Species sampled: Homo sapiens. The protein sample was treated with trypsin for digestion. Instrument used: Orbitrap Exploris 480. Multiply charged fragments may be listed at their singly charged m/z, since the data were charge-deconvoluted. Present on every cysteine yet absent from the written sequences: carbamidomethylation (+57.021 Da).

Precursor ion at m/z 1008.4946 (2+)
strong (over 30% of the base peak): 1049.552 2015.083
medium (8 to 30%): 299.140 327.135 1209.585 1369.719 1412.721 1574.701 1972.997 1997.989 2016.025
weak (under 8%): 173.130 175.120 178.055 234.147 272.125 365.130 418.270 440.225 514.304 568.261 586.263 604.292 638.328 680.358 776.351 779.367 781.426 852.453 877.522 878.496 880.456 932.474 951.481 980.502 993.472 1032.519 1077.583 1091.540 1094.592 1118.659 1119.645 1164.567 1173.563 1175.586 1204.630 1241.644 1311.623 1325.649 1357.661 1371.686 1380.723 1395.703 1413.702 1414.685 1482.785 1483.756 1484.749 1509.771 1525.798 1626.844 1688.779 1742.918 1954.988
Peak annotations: 234.147 is y2 +SK, 418.270 is y4 +AI, 680.358 is y6 +FD, 852.453 is y8 +AT, 1094.592 is y10 +AK[Carbamyl], 1241.644 is y11 +F, 1412.721 is y13 +GN, 1525.798 is y14 +L, 1626.844 is y15 +T, 1164.567 is b11, 1395.703 is y13-NH3, 586.263 is b6-H2O
Sequences that fit:
#1 GCTATLGNFAK[Carbamyl]ATFDAISK [0.40]
Measured neutral mass: 2014.975 Da